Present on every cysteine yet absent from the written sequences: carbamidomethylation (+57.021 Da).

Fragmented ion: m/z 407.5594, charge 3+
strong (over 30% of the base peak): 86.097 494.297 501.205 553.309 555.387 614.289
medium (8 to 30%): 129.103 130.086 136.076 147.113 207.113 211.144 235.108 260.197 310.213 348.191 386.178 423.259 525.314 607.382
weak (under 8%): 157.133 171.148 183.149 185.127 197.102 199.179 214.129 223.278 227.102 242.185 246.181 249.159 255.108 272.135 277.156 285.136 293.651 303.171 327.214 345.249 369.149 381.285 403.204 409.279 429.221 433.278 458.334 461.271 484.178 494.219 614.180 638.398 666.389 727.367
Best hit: DRNDLIAYLK
How sure: 99%
Chemical formula: C54H89N15O17; Calculated monoisotopic mass: 1219.6561 Da; Matched intensity: 71%; Bonds covered: 8 of 9; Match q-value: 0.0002; Order not shown by the fragments: D1-R2
Peak identities:
86.097,imm(L/I)
129.103,y_1-H2O
130.086,y_1-NH3
136.076,imm(Y)
147.113,y_1
157.133,internal IA-CO
185.127,internal IA
207.113,internal AY-CO
235.108,internal AY
242.185,y_2-H2O
249.159,internal YL-CO
255.108,b_2-NH3
260.197,y_2
272.135,b_2
277.156,internal YL
348.191,internal IAY
369.149,b_3-NH3
386.178,b_3
423.259,y_3
484.178,b_4-NH3
494.297,y_4
501.205,b_4
607.382,y_5
614.289,b_5
727.367,b_6

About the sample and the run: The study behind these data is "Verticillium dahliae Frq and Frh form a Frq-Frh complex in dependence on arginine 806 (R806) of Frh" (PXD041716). The sample under study is from Verticillium dahliae JR2. The study tests whether the clock proteins Frq and Frh of the plant pathogenic fungus Verticillium dahliae form a complex, and whether this depends on arginine 806 of Frh. GFP pull-downs from strains expressing Frh-GFP or Frh(R806H)-GFP were compared with a wild-type control carrying free GFP, in three biological replicates. Sample conditions: strain: JR2; material: mycelium; medium: simulated xylem medium; time: 2 days; extract: GFP pull-down eluate. The protein sample was treated with trypsin for digestion. Spectra from Q Exactive HF. The software merged each recognised isotope cluster into one peak at charge 1.